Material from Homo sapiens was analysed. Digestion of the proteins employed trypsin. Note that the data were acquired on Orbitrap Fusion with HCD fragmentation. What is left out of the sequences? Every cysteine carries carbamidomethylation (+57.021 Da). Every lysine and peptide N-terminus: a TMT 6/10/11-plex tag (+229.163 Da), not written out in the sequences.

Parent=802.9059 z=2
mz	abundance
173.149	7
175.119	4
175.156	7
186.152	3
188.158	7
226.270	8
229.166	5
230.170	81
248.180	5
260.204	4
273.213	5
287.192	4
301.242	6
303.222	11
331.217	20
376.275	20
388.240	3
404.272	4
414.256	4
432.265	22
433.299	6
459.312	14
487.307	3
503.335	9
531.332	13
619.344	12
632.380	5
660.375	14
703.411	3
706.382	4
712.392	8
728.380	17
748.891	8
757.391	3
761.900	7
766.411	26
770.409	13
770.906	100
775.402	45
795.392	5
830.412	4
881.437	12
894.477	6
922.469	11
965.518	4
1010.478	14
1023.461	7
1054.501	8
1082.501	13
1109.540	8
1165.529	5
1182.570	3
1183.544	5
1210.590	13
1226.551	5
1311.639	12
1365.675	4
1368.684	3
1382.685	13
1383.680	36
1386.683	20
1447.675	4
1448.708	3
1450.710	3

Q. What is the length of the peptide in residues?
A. The peptide has 9 residues.

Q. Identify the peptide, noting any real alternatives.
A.
1. TTVEDFCM[+15.9949]K, high

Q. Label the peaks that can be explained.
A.
ion	m/z
precursor-CH4SO 2+	770.91
tag ion	230.17
b5	775.40
y4-CH4SO	766.41
b2	432.27
b1	331.22
y1	376.28
y6-CH4SO	1010.48
b4	660.38
y2-CH4SO	459.31
b3	531.33
b7	1082.50
y8-CH4SO	1210.59
y5-CH4SO	881.44
y3-CH4SO	619.34
b6	922.47
a1	303.22
a3	503.34
a7	1054.50
y7-CH4SO	1109.54
a6	894.48
a4	632.38
b8-CH4SO	1165.53
a2	404.27
y4	830.41
b2-H2O	414.26
b5-H2O	757.39

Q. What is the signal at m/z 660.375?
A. The signal at m/z 660.375 corresponds to b4, namely the first 4 residues (TTVE), charge 1+.

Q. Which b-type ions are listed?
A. b1, b2, b3, b4, b5, b6 and b7.

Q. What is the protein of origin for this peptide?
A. Developmentally-regulated GTP-binding protein 1 (DRG1, Q9Y295), residues 316 to 324.